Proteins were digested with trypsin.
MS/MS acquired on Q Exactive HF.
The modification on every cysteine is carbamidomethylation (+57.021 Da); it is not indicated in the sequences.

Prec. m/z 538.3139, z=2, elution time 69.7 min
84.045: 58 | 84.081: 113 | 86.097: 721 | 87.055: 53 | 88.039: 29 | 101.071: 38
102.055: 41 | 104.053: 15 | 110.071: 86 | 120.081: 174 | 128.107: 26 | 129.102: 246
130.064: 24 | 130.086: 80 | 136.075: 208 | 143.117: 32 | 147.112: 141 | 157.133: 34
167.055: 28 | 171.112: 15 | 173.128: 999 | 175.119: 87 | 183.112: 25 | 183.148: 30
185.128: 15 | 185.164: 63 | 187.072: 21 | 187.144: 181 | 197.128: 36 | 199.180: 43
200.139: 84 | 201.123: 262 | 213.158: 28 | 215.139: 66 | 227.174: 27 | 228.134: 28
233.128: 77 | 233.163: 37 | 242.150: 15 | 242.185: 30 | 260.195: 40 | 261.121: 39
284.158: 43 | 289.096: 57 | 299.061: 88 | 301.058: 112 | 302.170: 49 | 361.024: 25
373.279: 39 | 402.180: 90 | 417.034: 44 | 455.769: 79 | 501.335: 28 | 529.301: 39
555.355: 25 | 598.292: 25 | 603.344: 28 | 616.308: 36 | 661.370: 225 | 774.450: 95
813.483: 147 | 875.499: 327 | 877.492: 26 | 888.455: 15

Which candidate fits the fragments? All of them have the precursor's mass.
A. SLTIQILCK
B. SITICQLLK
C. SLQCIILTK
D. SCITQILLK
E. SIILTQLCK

Candidate B. Series b and y, matched ions: 6 for A, 9 for B, 3 for C, 3 for D and 3 for E.

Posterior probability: 99%
Assignments:
m/z 147.112: y1
m/z 260.195: y2
m/z 373.279: y3
m/z 501.335: y4
m/z 661.370: y5
m/z 774.450: y6
m/z 875.499: y7
m/z 201.123: b2
m/z 302.170: b3
m/z 129.102: y1-H2O
m/z 130.086: y1-NH3
m/z 242.185: y2-H2O
m/z 183.112: b2-H2O
m/z 284.158: b3-H2O
m/z 173.128: a2
m/z 529.301: parent-H2O²⁺
m/z 187.144: internal IT-CO
m/z 197.128: internal IT-H2O
m/z 199.180: internal LL-CO
m/z 215.139: internal IT
m/z 227.174: internal LL
m/z 242.150: internal QL
m/z 289.096: internal CQ
m/z 402.180: internal ICQ
m/z 84.045: Q-NH3 immonium
m/z 84.081: K-NH3 immonium
m/z 86.097: L/I immonium
m/z 101.071: Q immonium